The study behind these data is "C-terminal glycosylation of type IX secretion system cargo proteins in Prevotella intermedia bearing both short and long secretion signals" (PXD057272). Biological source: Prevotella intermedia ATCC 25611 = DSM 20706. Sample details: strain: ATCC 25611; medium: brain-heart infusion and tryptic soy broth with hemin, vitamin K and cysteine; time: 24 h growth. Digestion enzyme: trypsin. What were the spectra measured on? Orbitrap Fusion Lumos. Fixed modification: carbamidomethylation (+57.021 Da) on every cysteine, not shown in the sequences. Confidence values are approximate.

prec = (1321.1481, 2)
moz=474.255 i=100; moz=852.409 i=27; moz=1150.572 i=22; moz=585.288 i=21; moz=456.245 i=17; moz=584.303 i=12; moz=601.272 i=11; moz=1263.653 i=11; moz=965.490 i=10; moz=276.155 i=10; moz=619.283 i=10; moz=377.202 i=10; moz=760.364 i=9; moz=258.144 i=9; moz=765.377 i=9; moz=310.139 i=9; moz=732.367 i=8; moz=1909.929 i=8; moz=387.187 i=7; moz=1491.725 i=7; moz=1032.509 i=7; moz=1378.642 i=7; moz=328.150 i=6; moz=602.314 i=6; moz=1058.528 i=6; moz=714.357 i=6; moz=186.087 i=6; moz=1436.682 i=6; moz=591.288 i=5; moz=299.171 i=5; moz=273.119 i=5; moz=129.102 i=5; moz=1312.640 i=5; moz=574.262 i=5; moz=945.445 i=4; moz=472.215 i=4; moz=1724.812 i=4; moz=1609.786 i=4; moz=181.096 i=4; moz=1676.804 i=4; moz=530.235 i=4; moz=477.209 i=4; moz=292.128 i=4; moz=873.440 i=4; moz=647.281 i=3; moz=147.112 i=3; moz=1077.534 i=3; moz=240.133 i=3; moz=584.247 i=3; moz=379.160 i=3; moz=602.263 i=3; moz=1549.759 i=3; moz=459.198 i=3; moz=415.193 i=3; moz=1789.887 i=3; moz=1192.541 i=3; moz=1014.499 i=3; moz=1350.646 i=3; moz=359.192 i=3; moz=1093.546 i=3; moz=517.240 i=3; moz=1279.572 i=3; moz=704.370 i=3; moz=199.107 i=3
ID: AASGQGFIGKDCSVIGQLSYQPTEK (confidence 50%); alternatively AASGQGFIGKDCSVIGQISYQPTEK (confidence 50%)
Measured neutral mass: 2640.282 Da
Labelled peaks (best match): y_4+ (474.255), y_7+ (852.409), y_10+ (1150.572), y_5-NH3+ (585.288), y_4-H2O+ (456.245), y_5-H2O+ (584.303), b_7-H2O+ (601.272), y_11+ (1263.653), y_8+ (965.490), y_2+ (276.155), b_7+ (619.283), y_3+ (377.202), y_2-H2O+ (258.144), y_6+ (765.377), internal PTE-H2O (310.139), b_8+ (732.367), y_17+ (1909.929), b_15+ (1491.725), b_11+ (1032.509), b_14+ (1378.642), internal PTE (328.150), y_5+ (602.314), b_8-H2O+ (714.357), internal GQ (186.087), a_7+ (591.288), internal IGQ (299.171), internal SGQ (273.119), y_1-H2O+ (129.102), parent-NH3++ (1312.640), b_6+ (472.215), y_15+ (1724.812), y_14+ (1609.786), internal PT-H2O (181.096), b_17+ (1676.804), internal YQ (292.128), y_1+ (147.112), internal SYQ (379.160), b_5+ (415.193), b_18+ (1789.887), b_12+ (1192.541), b_11-H2O+ (1014.499), a_14+ (1350.646), y_3-H2O+ (359.192), y_9+ (1093.546), b_13+ (1279.572), a_8+ (704.370), internal PT (199.107)